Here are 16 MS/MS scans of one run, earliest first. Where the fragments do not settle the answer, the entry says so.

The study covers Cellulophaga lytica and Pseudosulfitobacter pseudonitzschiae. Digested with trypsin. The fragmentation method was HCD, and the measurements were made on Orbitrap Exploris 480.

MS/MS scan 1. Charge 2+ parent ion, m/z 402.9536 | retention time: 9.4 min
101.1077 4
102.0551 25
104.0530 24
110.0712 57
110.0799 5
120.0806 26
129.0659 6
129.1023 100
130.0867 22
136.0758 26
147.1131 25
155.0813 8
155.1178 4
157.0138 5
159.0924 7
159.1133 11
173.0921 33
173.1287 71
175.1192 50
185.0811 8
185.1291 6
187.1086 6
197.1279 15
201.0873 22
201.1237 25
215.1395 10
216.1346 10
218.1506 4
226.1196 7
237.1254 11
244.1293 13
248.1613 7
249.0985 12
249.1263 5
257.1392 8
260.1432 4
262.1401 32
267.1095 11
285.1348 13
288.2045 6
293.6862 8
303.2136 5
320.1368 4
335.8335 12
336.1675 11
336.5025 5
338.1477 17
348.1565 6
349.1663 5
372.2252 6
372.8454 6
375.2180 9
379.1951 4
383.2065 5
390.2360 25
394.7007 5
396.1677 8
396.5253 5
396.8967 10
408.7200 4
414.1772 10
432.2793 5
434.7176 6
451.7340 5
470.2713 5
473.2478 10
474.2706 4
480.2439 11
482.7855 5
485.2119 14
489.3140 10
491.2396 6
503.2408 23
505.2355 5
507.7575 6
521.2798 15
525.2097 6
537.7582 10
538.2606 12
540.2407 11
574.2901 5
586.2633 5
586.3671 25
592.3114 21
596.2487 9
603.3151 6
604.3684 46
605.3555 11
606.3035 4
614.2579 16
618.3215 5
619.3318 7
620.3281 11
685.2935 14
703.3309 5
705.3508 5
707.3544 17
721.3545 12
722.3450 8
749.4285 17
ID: not identified
Part of the spectrum fits: AEHFEAMKDK, charge 3, m/z 402.53; its peaks: 147.11 is y1; 201.09 is b2; 262.14 is y2; 338.15 is b3; 390.24 is y3; 485.21 is b4; 592.31 is y5; 614.26 is b5; 685.29 is b6; 721.35 is y6

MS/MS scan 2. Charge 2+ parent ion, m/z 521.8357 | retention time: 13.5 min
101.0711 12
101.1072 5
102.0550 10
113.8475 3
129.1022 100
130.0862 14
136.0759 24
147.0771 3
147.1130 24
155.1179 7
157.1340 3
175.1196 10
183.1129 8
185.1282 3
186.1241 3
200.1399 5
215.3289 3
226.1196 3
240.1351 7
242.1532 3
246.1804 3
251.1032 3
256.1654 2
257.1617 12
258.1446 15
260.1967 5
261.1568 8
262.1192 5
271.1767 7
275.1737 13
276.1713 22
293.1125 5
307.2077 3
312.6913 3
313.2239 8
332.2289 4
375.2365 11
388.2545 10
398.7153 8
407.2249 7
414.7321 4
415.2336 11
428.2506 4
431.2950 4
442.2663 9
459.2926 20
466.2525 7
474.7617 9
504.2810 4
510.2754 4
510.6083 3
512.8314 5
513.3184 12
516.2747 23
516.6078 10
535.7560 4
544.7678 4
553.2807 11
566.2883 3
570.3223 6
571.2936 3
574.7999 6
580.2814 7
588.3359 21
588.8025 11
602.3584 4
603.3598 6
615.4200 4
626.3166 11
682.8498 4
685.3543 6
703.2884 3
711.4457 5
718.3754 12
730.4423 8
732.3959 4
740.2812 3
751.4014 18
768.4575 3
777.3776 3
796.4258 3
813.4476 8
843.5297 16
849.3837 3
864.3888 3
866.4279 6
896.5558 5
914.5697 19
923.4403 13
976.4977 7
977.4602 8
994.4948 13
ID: no reliable match
Part of the spectrum fits: KALKEAGDYEALQK, charge 3, m/z 521.95; its peaks: 147.11 is y1; 200.14 is b2; 275.17 is y2; 313.22 is b3; 388.25 is y3; 459.29 is y4; 588.34 is y5; 751.40 is y6; 813.45 is b8; 866.43 is y7

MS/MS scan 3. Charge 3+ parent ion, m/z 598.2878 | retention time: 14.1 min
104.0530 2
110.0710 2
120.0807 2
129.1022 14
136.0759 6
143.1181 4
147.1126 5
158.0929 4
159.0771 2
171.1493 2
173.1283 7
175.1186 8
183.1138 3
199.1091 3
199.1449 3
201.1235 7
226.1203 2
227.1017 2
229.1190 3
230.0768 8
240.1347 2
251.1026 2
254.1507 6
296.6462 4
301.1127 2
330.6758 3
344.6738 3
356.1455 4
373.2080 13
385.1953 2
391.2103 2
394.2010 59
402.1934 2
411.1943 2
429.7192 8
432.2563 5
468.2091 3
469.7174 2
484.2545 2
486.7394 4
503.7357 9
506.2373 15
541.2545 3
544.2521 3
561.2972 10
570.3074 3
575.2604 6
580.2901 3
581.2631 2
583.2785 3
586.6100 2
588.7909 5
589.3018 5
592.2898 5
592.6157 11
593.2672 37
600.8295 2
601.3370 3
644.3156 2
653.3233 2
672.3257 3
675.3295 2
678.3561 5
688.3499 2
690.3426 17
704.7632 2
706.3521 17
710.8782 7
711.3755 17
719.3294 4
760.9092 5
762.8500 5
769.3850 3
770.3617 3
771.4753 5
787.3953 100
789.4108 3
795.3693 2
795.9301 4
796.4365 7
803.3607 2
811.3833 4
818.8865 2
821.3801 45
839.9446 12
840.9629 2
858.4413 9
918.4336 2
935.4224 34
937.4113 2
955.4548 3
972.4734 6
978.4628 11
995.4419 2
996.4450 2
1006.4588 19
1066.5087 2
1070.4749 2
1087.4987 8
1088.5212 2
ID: unidentified

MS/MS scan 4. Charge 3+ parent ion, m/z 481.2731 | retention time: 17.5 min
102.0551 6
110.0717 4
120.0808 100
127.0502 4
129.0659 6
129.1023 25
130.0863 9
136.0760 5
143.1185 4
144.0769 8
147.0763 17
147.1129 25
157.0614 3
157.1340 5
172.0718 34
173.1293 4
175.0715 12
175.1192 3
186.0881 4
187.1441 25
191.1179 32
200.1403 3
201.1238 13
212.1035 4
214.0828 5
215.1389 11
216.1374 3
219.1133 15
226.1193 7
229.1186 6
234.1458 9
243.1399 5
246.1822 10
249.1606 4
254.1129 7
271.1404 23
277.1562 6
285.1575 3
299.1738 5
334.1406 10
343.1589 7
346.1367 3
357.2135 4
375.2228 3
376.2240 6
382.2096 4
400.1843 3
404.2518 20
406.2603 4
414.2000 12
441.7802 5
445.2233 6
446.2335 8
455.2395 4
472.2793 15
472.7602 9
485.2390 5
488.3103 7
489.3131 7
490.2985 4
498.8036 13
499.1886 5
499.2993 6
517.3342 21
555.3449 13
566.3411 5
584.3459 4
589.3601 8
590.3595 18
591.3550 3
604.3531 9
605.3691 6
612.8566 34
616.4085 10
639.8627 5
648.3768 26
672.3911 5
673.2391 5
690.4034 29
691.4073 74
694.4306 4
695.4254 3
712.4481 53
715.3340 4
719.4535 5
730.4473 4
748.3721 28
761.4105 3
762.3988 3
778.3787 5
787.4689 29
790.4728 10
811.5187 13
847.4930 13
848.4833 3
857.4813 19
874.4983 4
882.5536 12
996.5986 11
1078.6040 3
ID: not identified

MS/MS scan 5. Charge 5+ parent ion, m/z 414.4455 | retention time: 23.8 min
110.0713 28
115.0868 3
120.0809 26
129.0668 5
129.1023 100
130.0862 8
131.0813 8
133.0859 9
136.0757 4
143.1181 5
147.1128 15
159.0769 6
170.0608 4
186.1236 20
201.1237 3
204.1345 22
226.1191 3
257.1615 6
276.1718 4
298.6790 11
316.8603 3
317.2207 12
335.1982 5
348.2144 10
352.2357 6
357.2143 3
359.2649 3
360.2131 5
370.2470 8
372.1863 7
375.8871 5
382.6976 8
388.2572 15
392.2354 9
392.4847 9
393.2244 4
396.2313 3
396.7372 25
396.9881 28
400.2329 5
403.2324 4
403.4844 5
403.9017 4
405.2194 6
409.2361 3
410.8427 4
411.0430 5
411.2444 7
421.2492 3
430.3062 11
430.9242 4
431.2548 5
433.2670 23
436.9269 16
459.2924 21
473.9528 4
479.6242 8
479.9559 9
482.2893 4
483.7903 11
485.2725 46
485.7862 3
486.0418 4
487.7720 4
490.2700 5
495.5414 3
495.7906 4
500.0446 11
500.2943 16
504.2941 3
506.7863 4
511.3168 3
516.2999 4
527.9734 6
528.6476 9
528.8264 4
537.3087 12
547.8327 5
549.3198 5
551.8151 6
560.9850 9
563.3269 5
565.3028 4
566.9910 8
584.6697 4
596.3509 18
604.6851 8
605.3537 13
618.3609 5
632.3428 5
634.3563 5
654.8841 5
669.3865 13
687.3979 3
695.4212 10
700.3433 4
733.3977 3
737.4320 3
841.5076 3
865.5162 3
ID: not identified

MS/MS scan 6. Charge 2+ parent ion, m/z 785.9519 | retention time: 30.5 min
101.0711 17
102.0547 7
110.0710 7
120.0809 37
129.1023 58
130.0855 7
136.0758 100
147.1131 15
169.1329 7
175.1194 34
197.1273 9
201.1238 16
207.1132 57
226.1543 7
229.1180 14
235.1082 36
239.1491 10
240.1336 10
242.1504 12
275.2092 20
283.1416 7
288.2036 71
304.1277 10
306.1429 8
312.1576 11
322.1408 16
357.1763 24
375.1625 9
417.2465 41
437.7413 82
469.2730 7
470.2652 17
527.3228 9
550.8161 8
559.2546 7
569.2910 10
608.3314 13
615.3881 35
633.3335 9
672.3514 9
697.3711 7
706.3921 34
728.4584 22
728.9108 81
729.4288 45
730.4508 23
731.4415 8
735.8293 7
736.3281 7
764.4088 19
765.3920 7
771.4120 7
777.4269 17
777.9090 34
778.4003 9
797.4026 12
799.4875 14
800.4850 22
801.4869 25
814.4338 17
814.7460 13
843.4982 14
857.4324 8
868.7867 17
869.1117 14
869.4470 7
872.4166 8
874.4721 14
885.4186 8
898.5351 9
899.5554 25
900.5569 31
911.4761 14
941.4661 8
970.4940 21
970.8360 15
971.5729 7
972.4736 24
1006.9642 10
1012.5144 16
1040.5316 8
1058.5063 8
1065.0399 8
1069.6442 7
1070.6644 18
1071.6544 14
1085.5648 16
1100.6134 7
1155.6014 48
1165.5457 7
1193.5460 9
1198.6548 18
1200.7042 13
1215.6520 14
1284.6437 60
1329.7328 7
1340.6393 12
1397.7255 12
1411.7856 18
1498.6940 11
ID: unassigned

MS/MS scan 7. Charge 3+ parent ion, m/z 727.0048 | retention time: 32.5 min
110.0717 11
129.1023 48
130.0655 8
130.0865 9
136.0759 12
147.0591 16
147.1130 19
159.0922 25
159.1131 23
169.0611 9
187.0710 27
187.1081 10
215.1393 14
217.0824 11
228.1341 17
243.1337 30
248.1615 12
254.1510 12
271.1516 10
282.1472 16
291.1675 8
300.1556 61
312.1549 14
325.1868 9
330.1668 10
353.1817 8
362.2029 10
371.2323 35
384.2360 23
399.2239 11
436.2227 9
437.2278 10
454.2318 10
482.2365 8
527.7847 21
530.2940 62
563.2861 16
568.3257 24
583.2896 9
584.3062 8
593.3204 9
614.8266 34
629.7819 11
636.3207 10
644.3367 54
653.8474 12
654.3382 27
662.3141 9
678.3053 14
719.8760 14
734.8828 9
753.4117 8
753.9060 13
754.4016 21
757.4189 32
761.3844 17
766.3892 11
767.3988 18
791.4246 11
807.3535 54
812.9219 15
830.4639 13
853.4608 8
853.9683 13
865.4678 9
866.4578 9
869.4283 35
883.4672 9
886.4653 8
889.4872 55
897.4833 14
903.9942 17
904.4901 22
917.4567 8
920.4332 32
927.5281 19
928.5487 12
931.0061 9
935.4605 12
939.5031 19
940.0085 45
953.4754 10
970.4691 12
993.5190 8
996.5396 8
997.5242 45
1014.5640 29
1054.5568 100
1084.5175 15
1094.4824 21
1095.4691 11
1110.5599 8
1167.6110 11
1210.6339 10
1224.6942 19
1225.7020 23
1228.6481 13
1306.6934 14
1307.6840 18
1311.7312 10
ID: unidentified
Part of the spectrum fits: EGIATSIGHSPISGLINPAAGSK, charge 3, m/z 726.39; its peaks: 147.11 is y1; 187.07 is b2; 291.17 is y3; 300.16 is b3; 362.20 is y4; 530.29 is y6; 644.34 is y7; 757.42 is y8; 927.53 is y10; 953.48 is b10; 1014.56 is y11; 1224.69 is y13; 1311.73 is y14

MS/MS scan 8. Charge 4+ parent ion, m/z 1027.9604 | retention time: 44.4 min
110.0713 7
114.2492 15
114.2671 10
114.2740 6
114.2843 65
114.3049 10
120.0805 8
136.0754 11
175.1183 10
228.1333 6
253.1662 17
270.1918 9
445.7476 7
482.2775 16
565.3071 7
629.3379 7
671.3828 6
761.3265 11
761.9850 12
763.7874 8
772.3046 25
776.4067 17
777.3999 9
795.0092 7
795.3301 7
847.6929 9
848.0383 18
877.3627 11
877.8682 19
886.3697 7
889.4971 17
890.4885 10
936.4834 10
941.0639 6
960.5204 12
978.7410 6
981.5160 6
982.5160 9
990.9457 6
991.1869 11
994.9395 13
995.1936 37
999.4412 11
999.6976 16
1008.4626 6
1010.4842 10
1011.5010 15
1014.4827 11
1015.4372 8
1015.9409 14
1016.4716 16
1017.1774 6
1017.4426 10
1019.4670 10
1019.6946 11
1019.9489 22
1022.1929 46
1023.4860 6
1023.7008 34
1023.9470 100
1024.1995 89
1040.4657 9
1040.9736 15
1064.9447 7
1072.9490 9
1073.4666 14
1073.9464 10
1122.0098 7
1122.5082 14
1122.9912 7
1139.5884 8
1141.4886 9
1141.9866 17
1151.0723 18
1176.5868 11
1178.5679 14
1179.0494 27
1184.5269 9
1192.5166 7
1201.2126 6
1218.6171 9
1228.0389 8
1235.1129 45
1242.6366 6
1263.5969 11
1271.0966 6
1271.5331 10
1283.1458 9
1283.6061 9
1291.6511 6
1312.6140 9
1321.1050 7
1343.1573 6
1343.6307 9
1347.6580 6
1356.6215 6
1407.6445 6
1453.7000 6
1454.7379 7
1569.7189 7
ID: unassigned

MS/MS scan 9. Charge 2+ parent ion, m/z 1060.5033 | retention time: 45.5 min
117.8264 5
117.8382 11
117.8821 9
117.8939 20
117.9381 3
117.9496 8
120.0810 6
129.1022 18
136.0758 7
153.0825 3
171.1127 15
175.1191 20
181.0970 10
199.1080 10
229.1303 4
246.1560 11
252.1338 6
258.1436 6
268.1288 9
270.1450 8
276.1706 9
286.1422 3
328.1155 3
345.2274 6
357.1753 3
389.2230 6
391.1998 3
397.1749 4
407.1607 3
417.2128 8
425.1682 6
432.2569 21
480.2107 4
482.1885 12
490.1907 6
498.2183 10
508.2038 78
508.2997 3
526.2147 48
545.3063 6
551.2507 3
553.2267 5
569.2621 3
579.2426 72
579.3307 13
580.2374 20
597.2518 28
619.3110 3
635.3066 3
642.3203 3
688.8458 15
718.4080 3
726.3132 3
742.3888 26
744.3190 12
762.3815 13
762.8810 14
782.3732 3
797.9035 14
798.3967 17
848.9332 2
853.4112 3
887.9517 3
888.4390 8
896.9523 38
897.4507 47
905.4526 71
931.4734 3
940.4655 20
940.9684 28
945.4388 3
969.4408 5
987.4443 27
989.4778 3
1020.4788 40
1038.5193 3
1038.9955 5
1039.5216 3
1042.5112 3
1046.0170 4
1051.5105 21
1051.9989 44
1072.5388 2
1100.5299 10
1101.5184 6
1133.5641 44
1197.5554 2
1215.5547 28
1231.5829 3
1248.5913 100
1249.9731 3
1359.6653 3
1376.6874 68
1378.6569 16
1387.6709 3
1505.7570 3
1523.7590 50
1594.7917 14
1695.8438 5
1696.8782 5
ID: none found

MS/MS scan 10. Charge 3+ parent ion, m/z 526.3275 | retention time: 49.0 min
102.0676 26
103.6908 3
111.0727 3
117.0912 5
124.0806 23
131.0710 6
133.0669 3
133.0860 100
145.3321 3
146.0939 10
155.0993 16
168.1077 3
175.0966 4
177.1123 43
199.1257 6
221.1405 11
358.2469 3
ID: none found

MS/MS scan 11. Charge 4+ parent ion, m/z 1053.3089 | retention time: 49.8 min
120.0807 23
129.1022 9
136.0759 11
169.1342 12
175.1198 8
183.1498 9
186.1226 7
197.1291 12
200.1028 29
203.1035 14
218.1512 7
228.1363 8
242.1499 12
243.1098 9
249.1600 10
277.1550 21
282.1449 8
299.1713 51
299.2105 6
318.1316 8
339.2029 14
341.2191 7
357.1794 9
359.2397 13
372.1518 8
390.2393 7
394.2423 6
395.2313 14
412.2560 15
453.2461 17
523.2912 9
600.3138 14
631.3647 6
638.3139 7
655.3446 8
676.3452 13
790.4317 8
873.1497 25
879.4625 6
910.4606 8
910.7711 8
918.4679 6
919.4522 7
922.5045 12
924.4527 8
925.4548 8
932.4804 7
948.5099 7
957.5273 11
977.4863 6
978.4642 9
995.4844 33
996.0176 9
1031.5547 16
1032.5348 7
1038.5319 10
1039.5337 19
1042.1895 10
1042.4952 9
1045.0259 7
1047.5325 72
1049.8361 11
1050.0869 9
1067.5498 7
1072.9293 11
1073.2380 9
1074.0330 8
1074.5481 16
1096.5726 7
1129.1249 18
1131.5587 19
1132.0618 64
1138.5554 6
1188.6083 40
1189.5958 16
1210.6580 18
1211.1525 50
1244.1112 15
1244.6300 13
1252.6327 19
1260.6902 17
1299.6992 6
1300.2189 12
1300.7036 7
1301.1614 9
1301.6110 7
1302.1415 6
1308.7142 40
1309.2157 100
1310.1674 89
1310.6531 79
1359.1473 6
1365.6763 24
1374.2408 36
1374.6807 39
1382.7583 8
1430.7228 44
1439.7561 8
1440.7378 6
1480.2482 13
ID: IYLFDSNAAPIQNFPVYGSSLIDLADIDNDKKLELVAK
Estimated probability: 60%
Could also be: none found
Peak identities: 120.08 is imm(F); 129.10 is y1-H2O; 136.08 is imm(Y); 218.15 is y2; 249.16 is a2; 277.16 is b2; 299.21 is y3-H2O; 390.24 is b3; 924.45 is b8; 925.45 is b8 iso1; 948.51 is y17-NH3++; 977.49 is b9-H2O; 978.46 is b9-NH3; 995.48 is b9; 1129.12 is y21++; 1188.61 is b11-NH3; 1210.66 is y22++; 1211.15 is y22++ iso1; 1299.70 is y24-H2O++; 1300.22 is y24-NH3++; 1308.71 is y24++; 1309.22 is y24++ iso1; 1430.72 is b13-NH3

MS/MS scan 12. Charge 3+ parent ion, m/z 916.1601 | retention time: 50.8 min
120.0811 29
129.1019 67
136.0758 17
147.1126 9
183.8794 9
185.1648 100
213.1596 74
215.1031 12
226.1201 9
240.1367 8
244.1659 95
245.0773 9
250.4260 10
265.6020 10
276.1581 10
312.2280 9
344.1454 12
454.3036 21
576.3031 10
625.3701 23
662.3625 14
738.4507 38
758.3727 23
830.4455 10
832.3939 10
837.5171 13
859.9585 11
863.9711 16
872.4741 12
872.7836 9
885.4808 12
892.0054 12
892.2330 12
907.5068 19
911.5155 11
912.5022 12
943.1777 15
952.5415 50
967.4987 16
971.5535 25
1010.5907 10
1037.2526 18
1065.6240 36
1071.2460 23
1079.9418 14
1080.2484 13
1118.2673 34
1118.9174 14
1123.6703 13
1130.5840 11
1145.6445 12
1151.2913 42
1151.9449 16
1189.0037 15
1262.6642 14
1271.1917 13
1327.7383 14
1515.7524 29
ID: SKGLEFPIVIFPFANSFIYGKDEK
Estimated probability: 85%
Could also be: none found
Modified residues: none
Peak identities: 120.08 is imm(F); 129.10 is y1-H2O; 136.08 is imm(Y); 147.11 is y1; 276.16 is y2; 576.30 is y5; 662.36 is b6; 758.37 is y13++; 872.47 is b8; 971.55 is b9; 1515.75 is y13

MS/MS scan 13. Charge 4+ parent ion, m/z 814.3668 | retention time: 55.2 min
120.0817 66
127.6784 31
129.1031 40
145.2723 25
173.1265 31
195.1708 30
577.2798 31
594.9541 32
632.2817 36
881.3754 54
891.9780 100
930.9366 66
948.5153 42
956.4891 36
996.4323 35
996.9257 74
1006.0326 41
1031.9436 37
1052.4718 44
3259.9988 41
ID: no peptide assigned

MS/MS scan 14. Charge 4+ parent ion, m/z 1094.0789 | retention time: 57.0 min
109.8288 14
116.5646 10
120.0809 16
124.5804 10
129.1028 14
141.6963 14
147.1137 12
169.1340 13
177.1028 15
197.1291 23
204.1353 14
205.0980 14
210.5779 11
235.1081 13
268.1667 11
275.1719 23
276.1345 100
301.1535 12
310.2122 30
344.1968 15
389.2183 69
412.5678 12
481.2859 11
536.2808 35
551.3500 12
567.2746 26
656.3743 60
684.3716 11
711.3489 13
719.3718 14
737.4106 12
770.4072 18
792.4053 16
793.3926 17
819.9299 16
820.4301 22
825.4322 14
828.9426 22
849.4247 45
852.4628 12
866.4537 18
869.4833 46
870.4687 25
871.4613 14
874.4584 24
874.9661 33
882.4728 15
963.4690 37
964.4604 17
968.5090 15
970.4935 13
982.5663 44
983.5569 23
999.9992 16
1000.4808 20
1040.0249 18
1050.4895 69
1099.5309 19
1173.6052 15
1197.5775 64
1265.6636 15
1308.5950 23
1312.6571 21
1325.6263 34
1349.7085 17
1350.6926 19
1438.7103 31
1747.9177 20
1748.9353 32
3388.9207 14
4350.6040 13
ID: unassigned

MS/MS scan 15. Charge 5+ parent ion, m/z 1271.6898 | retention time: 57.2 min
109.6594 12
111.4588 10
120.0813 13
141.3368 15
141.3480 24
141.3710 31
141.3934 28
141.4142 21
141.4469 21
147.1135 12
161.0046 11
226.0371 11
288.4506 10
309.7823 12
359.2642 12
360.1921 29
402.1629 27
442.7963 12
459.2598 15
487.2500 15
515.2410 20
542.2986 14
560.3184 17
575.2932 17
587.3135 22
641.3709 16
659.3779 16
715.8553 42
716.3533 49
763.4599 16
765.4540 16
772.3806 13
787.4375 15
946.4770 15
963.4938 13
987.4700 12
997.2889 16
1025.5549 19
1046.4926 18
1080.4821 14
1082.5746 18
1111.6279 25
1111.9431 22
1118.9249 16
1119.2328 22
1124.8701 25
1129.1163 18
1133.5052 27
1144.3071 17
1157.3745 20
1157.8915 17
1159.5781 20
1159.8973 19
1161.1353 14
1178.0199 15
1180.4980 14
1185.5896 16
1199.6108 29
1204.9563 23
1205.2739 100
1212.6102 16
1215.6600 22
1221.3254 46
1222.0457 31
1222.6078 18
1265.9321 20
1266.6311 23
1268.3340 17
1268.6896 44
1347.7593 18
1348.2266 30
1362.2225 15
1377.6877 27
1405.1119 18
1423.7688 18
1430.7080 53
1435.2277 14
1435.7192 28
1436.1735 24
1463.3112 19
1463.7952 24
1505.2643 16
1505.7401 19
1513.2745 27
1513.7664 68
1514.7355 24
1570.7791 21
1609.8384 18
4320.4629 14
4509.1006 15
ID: unidentified

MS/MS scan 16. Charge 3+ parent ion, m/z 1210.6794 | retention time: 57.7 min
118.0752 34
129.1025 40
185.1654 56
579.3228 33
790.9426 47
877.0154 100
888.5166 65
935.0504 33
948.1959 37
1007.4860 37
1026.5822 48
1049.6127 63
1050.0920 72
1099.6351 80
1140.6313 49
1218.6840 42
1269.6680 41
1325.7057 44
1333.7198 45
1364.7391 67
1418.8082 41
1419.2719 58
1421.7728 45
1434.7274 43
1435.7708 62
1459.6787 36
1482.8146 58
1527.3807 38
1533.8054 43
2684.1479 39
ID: no reliable match